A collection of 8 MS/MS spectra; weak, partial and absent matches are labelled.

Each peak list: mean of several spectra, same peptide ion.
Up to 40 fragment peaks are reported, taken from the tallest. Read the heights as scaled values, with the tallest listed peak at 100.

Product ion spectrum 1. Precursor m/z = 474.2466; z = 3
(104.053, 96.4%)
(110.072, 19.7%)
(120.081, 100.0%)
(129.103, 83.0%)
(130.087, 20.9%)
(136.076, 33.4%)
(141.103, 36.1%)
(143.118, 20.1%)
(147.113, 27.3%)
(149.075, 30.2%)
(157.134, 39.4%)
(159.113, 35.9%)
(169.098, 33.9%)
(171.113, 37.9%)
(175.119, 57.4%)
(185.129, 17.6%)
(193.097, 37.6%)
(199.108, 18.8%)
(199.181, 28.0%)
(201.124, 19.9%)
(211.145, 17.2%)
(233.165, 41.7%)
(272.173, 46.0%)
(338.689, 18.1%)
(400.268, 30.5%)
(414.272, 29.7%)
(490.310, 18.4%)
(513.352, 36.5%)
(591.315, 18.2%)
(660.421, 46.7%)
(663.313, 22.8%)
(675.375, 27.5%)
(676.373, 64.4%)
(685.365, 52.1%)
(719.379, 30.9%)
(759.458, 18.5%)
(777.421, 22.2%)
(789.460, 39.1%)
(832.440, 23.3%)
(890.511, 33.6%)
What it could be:
1. (+27.99)-MQGSVTEFLKPR (fair)
2. MQGS(+27.99)VTEFLKPR (speculative)
The doubt is over which residue is modified.
Peak identities under the best match:
(104.053, 96.4%) imm. M
(110.072, 19.7%) ?
(120.081, 100.0%) imm. F
(129.103, 83.0%) ?
(130.087, 20.9%) ?
(136.076, 33.4%) ?
(141.103, 36.1%) ?
(143.118, 20.1%) ?
(147.113, 27.3%) ?
(149.075, 30.2%) ?
(157.134, 39.4%) ?
(159.113, 35.9%) ?
(169.098, 33.9%) ?
(171.113, 37.9%) ?
(175.119, 57.4%) y_1
(185.129, 17.6%) ?
(193.097, 37.6%) ?
(199.108, 18.8%) ?
(199.181, 28.0%) ?
(201.124, 19.9%) ?
(211.145, 17.2%) ?
(233.165, 41.7%) ?
(272.173, 46.0%) y_2
(338.689, 18.1%) ?
(400.268, 30.5%) y_3
(414.272, 29.7%) ?
(490.310, 18.4%) ?
(513.352, 36.5%) y_4
(591.315, 18.2%) ?
(660.421, 46.7%) y_5
(663.313, 22.8%) ?
(675.375, 27.5%) ?
(676.373, 64.4%) ?
(685.365, 52.1%) ?
(719.379, 30.9%) ?
(759.458, 18.5%) ?
(777.421, 22.2%) ?
(789.460, 39.1%) y_6
(832.440, 23.3%) ?
(890.511, 33.6%) y_7

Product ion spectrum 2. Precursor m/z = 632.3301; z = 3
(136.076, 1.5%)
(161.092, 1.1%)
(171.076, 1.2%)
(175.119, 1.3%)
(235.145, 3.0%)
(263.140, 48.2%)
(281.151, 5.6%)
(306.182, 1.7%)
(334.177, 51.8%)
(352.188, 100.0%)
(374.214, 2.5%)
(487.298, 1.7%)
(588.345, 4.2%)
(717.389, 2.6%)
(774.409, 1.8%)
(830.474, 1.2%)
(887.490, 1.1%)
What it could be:
1. ST(+56.03)AESIVYSALETLAQR (good)
Modified residues: propionylation on T2; Backbone bonds with an ion: 6 of 16
Peak identities:
(136.076, 1.5%) imm. Y
(161.092, 1.1%) ?
(171.076, 1.2%) ?
(175.119, 1.3%) y_1
(235.145, 3.0%) ?
(263.140, 48.2%) ?
(281.151, 5.6%) ?
(306.182, 1.7%) ?
(334.177, 51.8%) ?
(352.188, 100.0%) ?
(374.214, 2.5%) y_3
(487.298, 1.7%) y_4
(588.345, 4.2%) y_5
(717.389, 2.6%) y_6
(774.409, 1.8%) ?
(830.474, 1.2%) y_7
(887.490, 1.1%) ?

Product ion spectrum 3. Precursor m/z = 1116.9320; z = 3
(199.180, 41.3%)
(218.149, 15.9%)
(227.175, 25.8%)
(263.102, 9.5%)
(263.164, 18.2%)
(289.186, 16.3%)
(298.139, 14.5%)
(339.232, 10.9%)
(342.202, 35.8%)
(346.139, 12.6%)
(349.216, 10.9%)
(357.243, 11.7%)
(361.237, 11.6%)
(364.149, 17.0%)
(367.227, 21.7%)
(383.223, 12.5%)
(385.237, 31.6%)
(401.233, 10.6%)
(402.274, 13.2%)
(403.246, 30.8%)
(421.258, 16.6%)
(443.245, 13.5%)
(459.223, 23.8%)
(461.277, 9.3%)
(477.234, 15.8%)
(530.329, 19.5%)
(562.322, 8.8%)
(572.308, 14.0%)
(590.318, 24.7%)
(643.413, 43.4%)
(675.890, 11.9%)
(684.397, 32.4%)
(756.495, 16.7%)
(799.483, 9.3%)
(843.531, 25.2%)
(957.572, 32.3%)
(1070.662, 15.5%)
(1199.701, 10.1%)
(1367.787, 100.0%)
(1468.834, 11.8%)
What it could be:
1. M(+15.99)SGFYHKHFLKLLDFTPAELNSLLQLAAK (good)
Modified residues: oxidation on M1; Backbone bonds with an ion: 12 of 28
Peak identities:
(199.180, 41.3%) int(LL-28)
(218.149, 15.9%) y_2
(227.175, 25.8%) int(LL)
(263.102, 9.5%) int(DF)
(263.164, 18.2%) ?
(289.186, 16.3%) y_3
(298.139, 14.5%) int(PAE)
(339.232, 10.9%) ?
(342.202, 35.8%) int(LLD)
(346.139, 12.6%) int(DFT-18)
(349.216, 10.9%) ?
(357.243, 11.7%) ?
(361.237, 11.6%) ?
(364.149, 17.0%) int(DFT)
(367.227, 21.7%) ?
(383.223, 12.5%) ?
(385.237, 31.6%) ?
(401.233, 10.6%) ?
(402.274, 13.2%) y_4
(403.246, 30.8%) ?
(421.258, 16.6%) ?
(443.245, 13.5%) ?
(459.223, 23.8%) ?
(461.277, 9.3%) ?
(477.234, 15.8%) int(LDFT)
(530.329, 19.5%) y_5
(562.322, 8.8%) ?
(572.308, 14.0%) ?
(590.318, 24.7%) ?
(643.413, 43.4%) y_6
(675.890, 11.9%) y_13-17(2+)
(684.397, 32.4%) y_13(2+)
(756.495, 16.7%) y_7
(799.483, 9.3%) ?
(843.531, 25.2%) y_8
(957.572, 32.3%) y_9
(1070.662, 15.5%) y_10
(1199.701, 10.1%) y_11
(1367.787, 100.0%) y_13
(1468.834, 11.8%) y_14

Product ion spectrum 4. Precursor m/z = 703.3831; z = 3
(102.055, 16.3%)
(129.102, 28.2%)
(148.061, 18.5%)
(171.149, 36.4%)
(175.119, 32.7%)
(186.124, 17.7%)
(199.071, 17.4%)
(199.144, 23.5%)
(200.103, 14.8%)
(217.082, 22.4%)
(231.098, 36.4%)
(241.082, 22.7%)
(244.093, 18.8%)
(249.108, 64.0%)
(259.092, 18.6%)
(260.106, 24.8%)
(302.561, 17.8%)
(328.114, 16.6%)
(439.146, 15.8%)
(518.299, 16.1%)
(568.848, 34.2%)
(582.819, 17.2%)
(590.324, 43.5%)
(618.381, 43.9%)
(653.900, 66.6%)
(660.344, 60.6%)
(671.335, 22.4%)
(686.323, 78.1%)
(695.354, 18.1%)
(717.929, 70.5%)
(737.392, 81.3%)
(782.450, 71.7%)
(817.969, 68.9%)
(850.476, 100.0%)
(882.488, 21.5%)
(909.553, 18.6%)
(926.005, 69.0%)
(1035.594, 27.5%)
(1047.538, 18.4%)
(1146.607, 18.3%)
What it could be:
1. TVTIASKAGDEGKLFGSIGTR (good)
Modified residues: none; Backbone bonds with an ion: 6 of 20
Peak identities:
(102.055, 16.3%) imm. E
(129.102, 28.2%) ?
(148.061, 18.5%) ?
(171.149, 36.4%) ?
(175.119, 32.7%) y_1
(186.124, 17.7%) ?
(199.071, 17.4%) ?
(199.144, 23.5%) ?
(200.103, 14.8%) ?
(217.082, 22.4%) ?
(231.098, 36.4%) ?
(241.082, 22.7%) ?
(244.093, 18.8%) int(AGD)
(249.108, 64.0%) ?
(259.092, 18.6%) ?
(260.106, 24.8%) ?
(302.561, 17.8%) ?
(328.114, 16.6%) ?
(439.146, 15.8%) ?
(518.299, 16.1%) y_10(2+)
(568.848, 34.2%) ?
(582.819, 17.2%) y_11(2+)
(590.324, 43.5%) y_6
(618.381, 43.9%) ?
(653.900, 66.6%) ?
(660.344, 60.6%) ?
(671.335, 22.4%) ?
(686.323, 78.1%) ?
(695.354, 18.1%) y_14-18(2+)
(717.929, 70.5%) ?
(737.392, 81.3%) y_7
(782.450, 71.7%) ?
(817.969, 68.9%) ?
(850.476, 100.0%) y_8
(882.488, 21.5%) ?
(909.553, 18.6%) ?
(926.005, 69.0%) ?
(1035.594, 27.5%) y_10
(1047.538, 18.4%) ?
(1146.607, 18.3%) ?

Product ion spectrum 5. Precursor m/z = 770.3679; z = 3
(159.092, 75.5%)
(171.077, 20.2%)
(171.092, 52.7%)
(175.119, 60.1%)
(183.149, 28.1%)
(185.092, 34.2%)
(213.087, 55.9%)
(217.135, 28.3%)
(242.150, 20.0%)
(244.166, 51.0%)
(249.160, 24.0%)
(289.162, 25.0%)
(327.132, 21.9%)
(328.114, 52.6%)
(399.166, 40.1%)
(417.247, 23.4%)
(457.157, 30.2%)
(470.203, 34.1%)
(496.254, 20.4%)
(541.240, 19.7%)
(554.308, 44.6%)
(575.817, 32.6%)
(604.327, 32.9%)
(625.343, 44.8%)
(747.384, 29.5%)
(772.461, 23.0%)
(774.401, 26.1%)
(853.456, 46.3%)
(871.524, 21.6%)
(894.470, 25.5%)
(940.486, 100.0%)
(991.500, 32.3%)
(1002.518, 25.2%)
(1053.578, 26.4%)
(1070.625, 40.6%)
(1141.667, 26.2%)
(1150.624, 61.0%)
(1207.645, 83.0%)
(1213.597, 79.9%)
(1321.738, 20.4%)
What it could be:
1. SGAPDDESTELGPLSS(+27.99)LAHLER (good)
Modified residues: formylation on S16; Backbone bonds with an ion: 9 of 21
Peak identities:
(159.092, 75.5%) ?
(171.077, 20.2%) ?
(171.092, 52.7%) ?
(175.119, 60.1%) y_1
(183.149, 28.1%) ?
(185.092, 34.2%) ?
(213.087, 55.9%) ?
(217.135, 28.3%) ?
(242.150, 20.0%) ?
(244.166, 51.0%) ?
(249.160, 24.0%) ?
(289.162, 25.0%) ?
(327.132, 21.9%) ?
(328.114, 52.6%) int(PDD)
(399.166, 40.1%) ?
(417.247, 23.4%) y_3
(457.157, 30.2%) int(PDDE)
(470.203, 34.1%) ?
(496.254, 20.4%) ?
(541.240, 19.7%) ?
(554.308, 44.6%) y_4
(575.817, 32.6%) y_10(2+)
(604.327, 32.9%) y_11(2+)
(625.343, 44.8%) y_5
(747.384, 29.5%) ?
(772.461, 23.0%) ?
(774.401, 26.1%) ?
(853.456, 46.3%) y_7
(871.524, 21.6%) ?
(894.470, 25.5%) ?
(940.486, 100.0%) y_8
(991.500, 32.3%) ?
(1002.518, 25.2%) ?
(1053.578, 26.4%) y_9
(1070.625, 40.6%) ?
(1141.667, 26.2%) ?
(1150.624, 61.0%) y_10
(1207.645, 83.0%) y_11
(1213.597, 79.9%) ?
(1321.738, 20.4%) ?

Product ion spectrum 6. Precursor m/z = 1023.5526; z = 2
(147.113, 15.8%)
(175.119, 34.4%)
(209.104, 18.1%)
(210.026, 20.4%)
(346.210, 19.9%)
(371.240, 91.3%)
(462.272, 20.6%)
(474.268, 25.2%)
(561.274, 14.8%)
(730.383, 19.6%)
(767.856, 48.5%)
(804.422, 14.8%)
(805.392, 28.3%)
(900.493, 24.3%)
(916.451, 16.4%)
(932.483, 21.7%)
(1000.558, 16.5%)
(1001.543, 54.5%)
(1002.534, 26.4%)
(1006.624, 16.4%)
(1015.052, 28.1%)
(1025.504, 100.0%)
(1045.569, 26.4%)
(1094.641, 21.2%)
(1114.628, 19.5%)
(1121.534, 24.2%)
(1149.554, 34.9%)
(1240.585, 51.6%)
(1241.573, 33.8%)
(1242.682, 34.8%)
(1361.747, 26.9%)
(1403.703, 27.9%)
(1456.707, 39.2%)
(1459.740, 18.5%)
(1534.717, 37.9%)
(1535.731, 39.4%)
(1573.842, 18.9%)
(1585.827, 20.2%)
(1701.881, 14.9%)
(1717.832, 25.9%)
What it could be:
1. KGYINS(+27.99)LGALTGGQALQQAK (good)
Modified residues: formylation on S6; Backbone bonds with an ion: 9 of 19
Peak identities:
(147.113, 15.8%) y_1
(175.119, 34.4%) ?
(209.104, 18.1%) ?
(210.026, 20.4%) ?
(346.210, 19.9%) y_3
(371.240, 91.3%) ?
(462.272, 20.6%) b_4
(474.268, 25.2%) y_4
(561.274, 14.8%) ?
(730.383, 19.6%) b_15(2+)
(767.856, 48.5%) ?
(804.422, 14.8%) b_7
(805.392, 28.3%) ?
(900.493, 24.3%) y_9
(916.451, 16.4%) ?
(932.483, 21.7%) b_9
(1000.558, 16.5%) ?
(1001.543, 54.5%) y_10
(1002.534, 26.4%) y_10 M+1
(1006.624, 16.4%) ?
(1015.052, 28.1%) precursor-17(2+)
(1025.504, 100.0%) ?
(1045.569, 26.4%) b_10
(1094.641, 21.2%) ?
(1114.628, 19.5%) y_11
(1121.534, 24.2%) ?
(1149.554, 34.9%) ?
(1240.585, 51.6%) ?
(1241.573, 33.8%) ?
(1242.682, 34.8%) y_13
(1361.747, 26.9%) ?
(1403.703, 27.9%) ?
(1456.707, 39.2%) ?
(1459.740, 18.5%) ?
(1534.717, 37.9%) ?
(1535.731, 39.4%) ?
(1573.842, 18.9%) ?
(1585.827, 20.2%) ?
(1701.881, 14.9%) ?
(1717.832, 25.9%) ?

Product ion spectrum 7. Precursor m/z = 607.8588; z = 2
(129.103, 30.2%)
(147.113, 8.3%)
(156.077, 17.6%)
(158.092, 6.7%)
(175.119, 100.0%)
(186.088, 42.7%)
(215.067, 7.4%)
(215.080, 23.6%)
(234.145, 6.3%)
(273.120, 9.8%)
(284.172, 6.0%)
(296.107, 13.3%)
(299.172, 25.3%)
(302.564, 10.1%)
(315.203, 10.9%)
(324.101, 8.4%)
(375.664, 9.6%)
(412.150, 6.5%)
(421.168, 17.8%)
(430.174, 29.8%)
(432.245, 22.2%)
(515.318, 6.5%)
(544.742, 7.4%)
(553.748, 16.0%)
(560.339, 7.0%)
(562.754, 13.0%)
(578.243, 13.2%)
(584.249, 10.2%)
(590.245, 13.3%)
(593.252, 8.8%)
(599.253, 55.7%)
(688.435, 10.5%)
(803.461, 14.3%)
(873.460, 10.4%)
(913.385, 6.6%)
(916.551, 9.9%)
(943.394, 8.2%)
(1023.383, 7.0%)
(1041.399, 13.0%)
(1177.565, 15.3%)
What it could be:
1. ANLLDKKPTSK (firm)
Modified residues: none; Backbone bonds with an ion: 8 of 10
Peak identities:
(129.103, 30.2%) y_1-18
(147.113, 8.3%) y_1
(156.077, 17.6%) ?
(158.092, 6.7%) a_2
(175.119, 100.0%) ?
(186.088, 42.7%) b_2
(215.067, 7.4%) ?
(215.080, 23.6%) ?
(234.145, 6.3%) y_2
(273.120, 9.8%) ?
(284.172, 6.0%) ?
(296.107, 13.3%) ?
(299.172, 25.3%) b_3
(302.564, 10.1%) ?
(315.203, 10.9%) ?
(324.101, 8.4%) ?
(375.664, 9.6%) ?
(412.150, 6.5%) ?
(421.168, 17.8%) ?
(430.174, 29.8%) ?
(432.245, 22.2%) y_4
(515.318, 6.5%) y_9(2+)
(544.742, 7.4%) ?
(553.748, 16.0%) ?
(560.339, 7.0%) y_5
(562.754, 13.0%) ?
(578.243, 13.2%) ?
(584.249, 10.2%) ?
(590.245, 13.3%) ?
(593.252, 8.8%) ?
(599.253, 55.7%) ?
(688.435, 10.5%) y_6
(803.461, 14.3%) y_7
(873.460, 10.4%) ?
(913.385, 6.6%) ?
(916.551, 9.9%) y_8
(943.394, 8.2%) ?
(1023.383, 7.0%) ?
(1041.399, 13.0%) ?
(1177.565, 15.3%) ?

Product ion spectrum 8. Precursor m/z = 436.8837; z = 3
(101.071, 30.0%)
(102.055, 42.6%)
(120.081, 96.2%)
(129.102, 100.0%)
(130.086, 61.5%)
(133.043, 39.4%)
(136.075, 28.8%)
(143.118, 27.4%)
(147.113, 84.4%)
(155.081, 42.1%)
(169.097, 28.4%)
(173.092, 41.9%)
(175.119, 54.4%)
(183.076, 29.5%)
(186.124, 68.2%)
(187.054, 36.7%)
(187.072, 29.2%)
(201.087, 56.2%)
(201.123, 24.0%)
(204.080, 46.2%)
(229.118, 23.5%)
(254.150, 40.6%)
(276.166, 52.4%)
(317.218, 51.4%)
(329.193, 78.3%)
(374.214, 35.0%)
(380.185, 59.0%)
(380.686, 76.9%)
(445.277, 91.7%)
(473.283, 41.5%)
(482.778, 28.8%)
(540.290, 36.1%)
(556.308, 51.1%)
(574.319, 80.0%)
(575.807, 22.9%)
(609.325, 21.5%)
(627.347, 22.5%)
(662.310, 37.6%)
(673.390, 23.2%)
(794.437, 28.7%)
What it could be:
1. KTGMTFDAQPGR (tentative)
2. TGMTFDAQPGRK (speculative)
The fragments do not clearly separate these candidates.
Peak identities under the best match:
(101.071, 30.0%) imm. Q
(102.055, 42.6%) ?
(120.081, 96.2%) imm. F
(129.102, 100.0%) ?
(130.086, 61.5%) ?
(133.043, 39.4%) ?
(136.075, 28.8%) ?
(143.118, 27.4%) ?
(147.113, 84.4%) ?
(155.081, 42.1%) ?
(169.097, 28.4%) ?
(173.092, 41.9%) ?
(175.119, 54.4%) y_1
(183.076, 29.5%) ?
(186.124, 68.2%) ?
(187.054, 36.7%) ?
(187.072, 29.2%) ?
(201.087, 56.2%) ?
(201.123, 24.0%) ?
(204.080, 46.2%) ?
(229.118, 23.5%) ?
(254.150, 40.6%) ?
(276.166, 52.4%) ?
(317.218, 51.4%) ?
(329.193, 78.3%) y_3
(374.214, 35.0%) ?
(380.185, 59.0%) ?
(380.686, 76.9%) ?
(445.277, 91.7%) ?
(473.283, 41.5%) ?
(482.778, 28.8%) ?
(540.290, 36.1%) ?
(556.308, 51.1%) ?
(574.319, 80.0%) ?
(575.807, 22.9%) ?
(609.325, 21.5%) ?
(627.347, 22.5%) ?
(662.310, 37.6%) ?
(673.390, 23.2%) ?
(794.437, 28.7%) ?

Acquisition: The sample was sourced from Escherichia coli. Method used for fragmentation: HCD.